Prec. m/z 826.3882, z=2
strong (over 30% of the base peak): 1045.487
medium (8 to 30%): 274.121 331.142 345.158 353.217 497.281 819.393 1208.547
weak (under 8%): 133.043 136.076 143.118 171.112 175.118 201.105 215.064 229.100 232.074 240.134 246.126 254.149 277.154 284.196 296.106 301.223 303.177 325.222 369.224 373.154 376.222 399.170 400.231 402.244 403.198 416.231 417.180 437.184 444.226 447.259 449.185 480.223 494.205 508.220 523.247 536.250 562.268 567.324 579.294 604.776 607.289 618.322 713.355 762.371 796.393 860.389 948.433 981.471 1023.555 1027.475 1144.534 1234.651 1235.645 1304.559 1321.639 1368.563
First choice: no peptide assigned
Measured neutral mass: 1650.762 Da

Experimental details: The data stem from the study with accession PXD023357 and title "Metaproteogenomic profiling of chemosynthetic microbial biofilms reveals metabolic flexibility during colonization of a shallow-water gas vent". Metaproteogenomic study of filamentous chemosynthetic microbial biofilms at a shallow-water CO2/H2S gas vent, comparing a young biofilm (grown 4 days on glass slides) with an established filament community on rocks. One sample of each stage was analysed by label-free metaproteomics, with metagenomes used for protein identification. The sample: organism: microbial mat metagenome (Epsilon- and Gammaproteobacteria); material: filamentous microbial biofilm; setting: shallow-water marine gas vent, about 3 m depth; extract: total protein, Laemmli buffer and urea, in-gel trypsin digest; method: label-free nanoLC-MS/MS, C18, Q Exactive HF, data-dependent acquisition. Proteolysis was carried out with trypsin.